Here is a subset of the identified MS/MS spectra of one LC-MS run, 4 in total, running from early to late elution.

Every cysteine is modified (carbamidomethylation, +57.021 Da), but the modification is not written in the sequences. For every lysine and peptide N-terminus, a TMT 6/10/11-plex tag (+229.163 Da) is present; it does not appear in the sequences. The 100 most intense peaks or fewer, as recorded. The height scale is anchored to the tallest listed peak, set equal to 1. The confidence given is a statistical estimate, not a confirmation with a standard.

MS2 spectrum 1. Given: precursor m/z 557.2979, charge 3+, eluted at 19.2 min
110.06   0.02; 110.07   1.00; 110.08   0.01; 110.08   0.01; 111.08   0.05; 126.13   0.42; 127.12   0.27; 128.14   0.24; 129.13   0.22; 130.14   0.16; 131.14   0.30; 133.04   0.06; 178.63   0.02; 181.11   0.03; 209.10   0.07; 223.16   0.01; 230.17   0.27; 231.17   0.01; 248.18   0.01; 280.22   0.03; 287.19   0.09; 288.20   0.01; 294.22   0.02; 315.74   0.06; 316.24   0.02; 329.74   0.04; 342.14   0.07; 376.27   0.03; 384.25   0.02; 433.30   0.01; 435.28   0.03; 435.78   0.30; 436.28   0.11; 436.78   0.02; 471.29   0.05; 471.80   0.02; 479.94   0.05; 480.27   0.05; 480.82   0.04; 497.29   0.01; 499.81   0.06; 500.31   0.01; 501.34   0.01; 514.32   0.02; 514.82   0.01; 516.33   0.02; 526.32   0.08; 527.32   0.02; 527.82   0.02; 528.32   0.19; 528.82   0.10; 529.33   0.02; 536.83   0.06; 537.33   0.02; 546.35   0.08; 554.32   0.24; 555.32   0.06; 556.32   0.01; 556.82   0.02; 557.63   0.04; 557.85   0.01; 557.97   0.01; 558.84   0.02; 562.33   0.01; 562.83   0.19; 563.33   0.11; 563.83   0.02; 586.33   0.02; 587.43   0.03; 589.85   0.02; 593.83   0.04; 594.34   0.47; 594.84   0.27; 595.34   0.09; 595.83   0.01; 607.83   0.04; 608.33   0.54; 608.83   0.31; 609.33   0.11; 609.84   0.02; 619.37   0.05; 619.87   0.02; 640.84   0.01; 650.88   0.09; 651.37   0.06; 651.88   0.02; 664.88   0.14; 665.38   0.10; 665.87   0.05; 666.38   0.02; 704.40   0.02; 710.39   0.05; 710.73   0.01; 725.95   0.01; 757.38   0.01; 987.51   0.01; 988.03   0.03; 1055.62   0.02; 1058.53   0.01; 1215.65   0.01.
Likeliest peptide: KAPDAGGCLHAD (prob. 99%)
Formula: C65[13C]8H118N18[15N]2O22S
Theoretical neutral mass: 1668.8659 Da
Intensity explained: 64%
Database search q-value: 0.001
Taxon: Homo sapiens
Matched peaks: 342.14 -> y3 +HAD; 587.43 -> b1 +K; 294.22 -> b1++; 329.74 -> b2++ +A; 435.78 -> b4++ +PD; 471.29 -> b5++ +A; 499.81 -> b6++ +G; 1055.62 -> b7 +G; 528.32 -> b7++; 1215.65 -> b8 +C; 608.33 -> b8++; 664.88 -> b9++ +L; 181.11 -> int(HA-CO); 209.10 -> int(HA); 110.07 -> H immonium; 133.04 -> C(cam) immonium; 230.17 -> tag ion; 126.13 -> reporter; 127.12 -> reporter; 128.14 -> reporter; 129.13 -> reporter; 130.14 -> reporter; 131.14 -> reporter; 111.08 -> H immonium M+1; 231.17 -> tag ion M+1; 436.28 -> b4++ M+1; 436.78 -> b4++ M+2; 471.80 -> b5++ M+1; 500.31 -> b6++ M+1; 528.82 -> b7++ M+1; 529.33 -> b7++ M+2; 608.83 -> b8++ M+1; 609.33 -> b8++ M+2; 665.38 -> b9++ M+1

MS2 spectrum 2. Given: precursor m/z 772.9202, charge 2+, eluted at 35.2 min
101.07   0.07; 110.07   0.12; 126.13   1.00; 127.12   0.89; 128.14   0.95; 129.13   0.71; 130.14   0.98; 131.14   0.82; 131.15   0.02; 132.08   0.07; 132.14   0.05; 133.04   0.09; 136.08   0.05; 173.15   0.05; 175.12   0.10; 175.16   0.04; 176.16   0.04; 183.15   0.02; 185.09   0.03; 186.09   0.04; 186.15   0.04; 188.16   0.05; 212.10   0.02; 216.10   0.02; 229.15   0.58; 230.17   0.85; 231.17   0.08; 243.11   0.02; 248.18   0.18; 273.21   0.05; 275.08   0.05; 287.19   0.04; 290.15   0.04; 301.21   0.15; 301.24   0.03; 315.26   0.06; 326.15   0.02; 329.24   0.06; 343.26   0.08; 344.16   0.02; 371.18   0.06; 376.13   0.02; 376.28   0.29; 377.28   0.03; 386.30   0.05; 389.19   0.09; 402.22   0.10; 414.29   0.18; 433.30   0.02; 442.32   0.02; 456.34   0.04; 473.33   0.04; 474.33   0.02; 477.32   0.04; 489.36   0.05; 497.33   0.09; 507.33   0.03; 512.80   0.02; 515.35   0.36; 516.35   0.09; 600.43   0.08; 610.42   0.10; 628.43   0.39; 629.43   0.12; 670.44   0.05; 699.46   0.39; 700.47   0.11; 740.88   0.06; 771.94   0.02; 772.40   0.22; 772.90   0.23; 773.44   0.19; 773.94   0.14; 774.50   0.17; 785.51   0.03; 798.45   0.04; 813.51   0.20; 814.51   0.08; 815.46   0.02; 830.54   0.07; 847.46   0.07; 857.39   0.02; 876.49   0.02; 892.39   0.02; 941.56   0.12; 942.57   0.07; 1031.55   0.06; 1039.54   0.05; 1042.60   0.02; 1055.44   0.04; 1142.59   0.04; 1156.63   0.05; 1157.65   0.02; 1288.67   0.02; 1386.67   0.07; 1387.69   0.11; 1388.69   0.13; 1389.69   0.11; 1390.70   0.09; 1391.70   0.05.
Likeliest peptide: AITIANQTNCPL (prob. 99%)
Formula: C63[13C]4H114N17[15N]O21S
Theoretical neutral mass: 1543.8231 Da
Intensity explained: 71%
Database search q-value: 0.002
Taxon: Homo sapiens
Matched peaks: 229.15 -> y2 +PL; 389.19 -> y3 +C; 301.21 -> b1 +A; 414.29 -> b2 +I; 515.35 -> b3 +T; 628.43 -> b4 +I; 699.46 -> b5 +A; 813.51 -> b6 +N; 941.56 -> b7 +Q; 1042.60 -> b8 +T; 1156.63 -> b9 +N; 371.18 -> y3-H2O; 497.33 -> b3-H2O; 610.42 -> b4-H2O; 273.21 -> a1; 386.30 -> a2; 600.43 -> a4; 785.51 -> a6; 326.15 -> int(NQT-H2O); 344.16 -> int(NQT); 376.13 -> int(TNC); 101.07 -> Q immonium; 133.04 -> C(cam) immonium; 230.17 -> tag ion; 126.13 -> reporter; 127.12 -> reporter; 128.14 -> reporter; 129.13 -> reporter; 130.14 -> reporter; 131.14 -> reporter; 131.15 -> reporter; 132.14 -> reporter M+1; 231.17 -> tag ion M+1; 516.35 -> b3 M+1; 629.43 -> b4 M+1; 700.47 -> b5 M+1; 814.51 -> b6 M+1; 942.57 -> b7 M+1; 1157.65 -> b9 M+1

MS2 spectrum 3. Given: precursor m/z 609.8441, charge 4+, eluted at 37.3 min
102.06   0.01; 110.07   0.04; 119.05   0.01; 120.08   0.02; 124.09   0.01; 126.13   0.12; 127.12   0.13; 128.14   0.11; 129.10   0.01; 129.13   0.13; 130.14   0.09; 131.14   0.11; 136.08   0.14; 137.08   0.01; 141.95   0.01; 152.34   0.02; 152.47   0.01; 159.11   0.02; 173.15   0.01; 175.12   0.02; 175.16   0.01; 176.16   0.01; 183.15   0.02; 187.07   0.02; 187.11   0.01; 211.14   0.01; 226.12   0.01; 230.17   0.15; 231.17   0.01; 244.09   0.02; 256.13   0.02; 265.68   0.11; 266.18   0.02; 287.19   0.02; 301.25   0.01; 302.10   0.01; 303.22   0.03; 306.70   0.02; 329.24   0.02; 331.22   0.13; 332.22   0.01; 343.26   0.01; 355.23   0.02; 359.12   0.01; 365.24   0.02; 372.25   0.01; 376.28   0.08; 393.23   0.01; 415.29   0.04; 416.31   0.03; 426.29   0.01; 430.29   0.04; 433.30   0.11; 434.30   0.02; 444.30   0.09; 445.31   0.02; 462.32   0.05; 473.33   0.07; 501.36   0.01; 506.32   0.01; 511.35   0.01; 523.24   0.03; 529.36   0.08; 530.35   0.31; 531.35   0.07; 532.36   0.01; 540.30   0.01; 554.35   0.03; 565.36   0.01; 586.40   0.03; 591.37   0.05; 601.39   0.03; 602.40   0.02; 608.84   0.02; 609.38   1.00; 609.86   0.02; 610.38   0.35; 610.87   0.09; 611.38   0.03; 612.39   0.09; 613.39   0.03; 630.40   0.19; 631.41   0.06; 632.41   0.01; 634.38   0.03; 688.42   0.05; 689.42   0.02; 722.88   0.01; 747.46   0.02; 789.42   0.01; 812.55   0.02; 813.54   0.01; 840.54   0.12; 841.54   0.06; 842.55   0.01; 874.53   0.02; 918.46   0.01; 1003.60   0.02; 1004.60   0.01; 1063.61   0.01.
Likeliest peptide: VTVTPIYTDGEGVSVSAPGK via the M+1 peak (prob. 99%)
Formula: C103[13C]8H181N23[15N]2O35
Theoretical neutral mass: 2434.3361 Da
Intensity explained: 53%
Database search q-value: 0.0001
Taxon: Homo sapiens
Matched peaks: 376.28 -> y1 +K; 433.30 -> y2 +G; 530.35 -> y3 +P; 265.68 -> y3++; 601.39 -> y4 +A; 688.42 -> y5 +S; 874.53 -> y7 +SV; 329.24 -> b1 +V; 430.29 -> b2 +T; 529.36 -> b3 +V; 630.40 -> b4 +T; 840.54 -> b6 +PI; 1003.60 -> b7 +Y; 415.29 -> y2-H2O; 511.35 -> b3-H2O; 612.39 -> b4-H2O; 301.25 -> a1; 501.36 -> a3; 812.55 -> a6; 159.11 -> int(VS-CO); 183.15 -> int(PI-CO); 187.07 -> int(GE); 187.11 -> int(VS); 211.14 -> int(PI); 226.12 -> int(APG); 244.09 -> int(GEG); 256.13 -> int(SAP); 302.10 -> int(DGE); 359.12 -> int(DGEG); 102.06 -> E immonium; 136.08 -> Y immonium; 230.17 -> tag ion; 126.13 -> reporter; 127.12 -> reporter; 128.14 -> reporter; 129.13 -> reporter; 130.14 -> reporter; 131.14 -> reporter; 137.08 -> Y immonium M+1; 231.17 -> tag ion M+1; 266.18 -> y3++ M+1; 434.30 -> y2 M+1; 531.35 -> y3 M+1; 532.36 -> y3 M+2; 602.40 -> y4 M+1; 613.39 -> b4-H2O M+1; 631.41 -> b4 M+1; 632.41 -> b4 M+2; 841.54 -> b6 M+1; 842.55 -> b6 M+2; 1004.60 -> b7 M+1

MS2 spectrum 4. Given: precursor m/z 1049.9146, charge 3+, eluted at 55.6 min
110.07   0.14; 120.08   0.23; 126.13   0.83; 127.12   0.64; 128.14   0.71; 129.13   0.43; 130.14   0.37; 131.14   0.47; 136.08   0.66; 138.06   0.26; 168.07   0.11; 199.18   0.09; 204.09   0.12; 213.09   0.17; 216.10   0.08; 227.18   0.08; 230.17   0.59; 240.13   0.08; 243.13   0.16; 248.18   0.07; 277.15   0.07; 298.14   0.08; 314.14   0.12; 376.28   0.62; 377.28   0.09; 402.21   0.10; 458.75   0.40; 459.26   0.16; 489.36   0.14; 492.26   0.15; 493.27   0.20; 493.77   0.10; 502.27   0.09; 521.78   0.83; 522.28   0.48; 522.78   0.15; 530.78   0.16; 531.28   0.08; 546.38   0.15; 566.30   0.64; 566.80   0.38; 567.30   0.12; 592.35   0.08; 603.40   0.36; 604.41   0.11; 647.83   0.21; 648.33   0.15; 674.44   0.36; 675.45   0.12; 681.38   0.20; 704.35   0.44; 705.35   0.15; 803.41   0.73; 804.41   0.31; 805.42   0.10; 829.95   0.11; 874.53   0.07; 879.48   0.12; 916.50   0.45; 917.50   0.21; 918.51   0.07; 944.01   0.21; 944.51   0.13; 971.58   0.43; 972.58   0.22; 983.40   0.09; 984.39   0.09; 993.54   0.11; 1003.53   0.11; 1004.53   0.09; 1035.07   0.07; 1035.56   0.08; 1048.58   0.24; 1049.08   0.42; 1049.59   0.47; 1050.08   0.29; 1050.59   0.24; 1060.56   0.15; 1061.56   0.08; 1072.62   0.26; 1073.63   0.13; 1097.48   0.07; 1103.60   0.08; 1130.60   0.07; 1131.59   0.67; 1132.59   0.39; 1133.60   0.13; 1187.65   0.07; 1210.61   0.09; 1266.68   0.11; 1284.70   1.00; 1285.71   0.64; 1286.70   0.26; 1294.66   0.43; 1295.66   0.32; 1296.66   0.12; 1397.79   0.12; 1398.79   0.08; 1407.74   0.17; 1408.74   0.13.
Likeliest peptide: DFPDVISGAYIIEVIPDTPAEAGGLK via the M+2 peak (prob. 99%)
Formula: C139[13C]8H231N29[15N]2O44
Theoretical neutral mass: 3144.7000 Da
Intensity explained: 62%
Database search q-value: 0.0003
Taxon: Homo sapiens
Matched peaks: 376.28 -> y1 +K; 489.36 -> y2 +L; 546.38 -> y3 +G; 603.40 -> y4 +G; 674.44 -> y5 +A; 874.53 -> y7 +AE; 971.58 -> y8 +P; 1072.62 -> y9 +T; 1187.65 -> y10 +D; 1284.70 -> y11 +P; 1397.79 -> y12 +I; 492.26 -> b2 +DF; 704.35 -> b4 +PD; 916.50 -> b6 +VI; 1003.53 -> b7 +S; 1060.56 -> b8 +G; 1131.59 -> b9 +A; 1294.66 -> b10 +Y; 1407.74 -> b11 +I; 1266.68 -> y11-H2O; 1103.60 -> a9; 199.18 -> int(II-CO); 213.09 -> int(PD); 216.10 -> int(SGA); 227.18 -> int(II); 243.13 -> int(IE); 277.15 -> int(YI); 298.14 -> int(PAE); 314.14 -> int(PDT); 120.08 -> F immonium; 136.08 -> Y immonium; 230.17 -> tag ion; 126.13 -> reporter; 127.12 -> reporter; 128.14 -> reporter; 129.13 -> reporter; 130.14 -> reporter; 131.14 -> reporter; 377.28 -> y1 M+1; 604.41 -> y4 M+1; 675.45 -> y5 M+1; 705.35 -> b4 M+1; 917.50 -> b6 M+1; 918.51 -> b6 M+2; 972.58 -> y8 M+1; 1004.53 -> b7 M+1; 1061.56 -> b8 M+1; 1073.63 -> y9 M+1; 1132.59 -> b9 M+1; 1133.60 -> b9 M+2; 1285.71 -> y11 M+1; 1286.70 -> y11 M+2; 1295.66 -> b10 M+1; 1296.66 -> b10 M+2; 1398.79 -> y12 M+1; 1408.74 -> b11 M+1

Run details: The sample was taken from Homo sapiens. Recorded for this sample: run type: fraction series; material: synovial tissue; mixed groups: rheumatoid arthritis pools and osteoarthritis pools; extract: high pH reversed-phase peptide fraction. Enzyme used for proteolysis: trypsin. Instrument: Q Exactive, HCD.